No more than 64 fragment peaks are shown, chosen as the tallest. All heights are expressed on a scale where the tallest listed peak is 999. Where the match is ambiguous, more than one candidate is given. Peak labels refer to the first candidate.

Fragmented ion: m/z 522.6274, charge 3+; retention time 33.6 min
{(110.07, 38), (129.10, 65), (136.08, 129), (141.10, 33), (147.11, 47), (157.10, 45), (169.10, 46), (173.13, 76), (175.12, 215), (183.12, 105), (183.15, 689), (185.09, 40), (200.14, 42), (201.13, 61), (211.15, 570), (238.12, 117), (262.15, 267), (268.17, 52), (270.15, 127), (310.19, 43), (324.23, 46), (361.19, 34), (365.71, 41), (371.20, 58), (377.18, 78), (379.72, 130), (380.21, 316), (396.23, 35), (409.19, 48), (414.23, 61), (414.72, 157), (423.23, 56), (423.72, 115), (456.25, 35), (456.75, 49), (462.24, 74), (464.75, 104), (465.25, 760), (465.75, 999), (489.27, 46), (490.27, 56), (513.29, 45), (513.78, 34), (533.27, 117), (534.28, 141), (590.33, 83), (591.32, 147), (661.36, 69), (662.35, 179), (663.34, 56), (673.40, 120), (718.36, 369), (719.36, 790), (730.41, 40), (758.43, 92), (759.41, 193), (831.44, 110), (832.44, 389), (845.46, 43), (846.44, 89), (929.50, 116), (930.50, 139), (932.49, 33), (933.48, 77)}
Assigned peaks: 147.11 is y1+; 673.40 is y6+; 730.41 is b6+; 365.71 is b6++; 129.10 is y1-H2O+; 718.36 is y12-NH3++; 110.07 is immonium H; 136.08 is immonium Y
Suggested sequence: LTHHLQYPTNITK - 90%
Monoisotopic mass: 1564.8362 Da
Intensity explained: 9%
Cleavages seen: 3 of 12

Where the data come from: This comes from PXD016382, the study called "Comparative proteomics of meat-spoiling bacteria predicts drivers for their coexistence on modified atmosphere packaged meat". The sample: material: bacterial cells; medium: meat simulation medium; time: exponential growth phase. The proteins were cleaved with trypsin. Measured on Q Exactive HF-X (HCD).